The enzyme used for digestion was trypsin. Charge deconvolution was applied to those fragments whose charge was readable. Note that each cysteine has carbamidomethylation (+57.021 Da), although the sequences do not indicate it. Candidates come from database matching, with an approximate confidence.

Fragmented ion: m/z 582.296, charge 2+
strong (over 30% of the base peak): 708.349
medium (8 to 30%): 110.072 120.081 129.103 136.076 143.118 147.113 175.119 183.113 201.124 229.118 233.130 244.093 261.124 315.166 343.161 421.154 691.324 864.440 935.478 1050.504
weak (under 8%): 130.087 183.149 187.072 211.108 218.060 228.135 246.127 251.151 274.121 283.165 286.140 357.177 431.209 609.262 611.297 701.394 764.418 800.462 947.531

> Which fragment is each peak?
y1 = 175.12 | y4 = 611.30 | y5 = 708.35 | y7 = 864.44 | y8 = 935.48 | y9 = 1050.50 | b2 = 229.12 | b4 = 357.18 | y3-NH3 = 431.21 | y5-NH3 = 691.32 | b2-H2O = 211.11 | a2 = 201.12 | internal-DA = 187.07 | internal-AGV = 228.14 | internal-PY-CO = 233.13 | internal-DAG = 244.09 | internal-CI-CO = 246.13 | internal-PY = 261.12 | internal-CI = 274.12 | internal-DAGV = 343.16 | internal-PYC = 421.15 | imm Y = 136.08

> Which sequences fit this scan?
{"IDAGVPYCIR": 0.99}

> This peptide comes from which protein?
Nondiscriminating glutamyl-tRNA synthetase EARS2, mitochondrial (SFRICE_001588, A0A2H1VEK8, Spodoptera frugiperda), residues 168 to 177.

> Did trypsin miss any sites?
Zero missed sites.

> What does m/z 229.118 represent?
m/z 229.118 corresponds to b2, i.e. the first 2 residues (ID), charge 1+.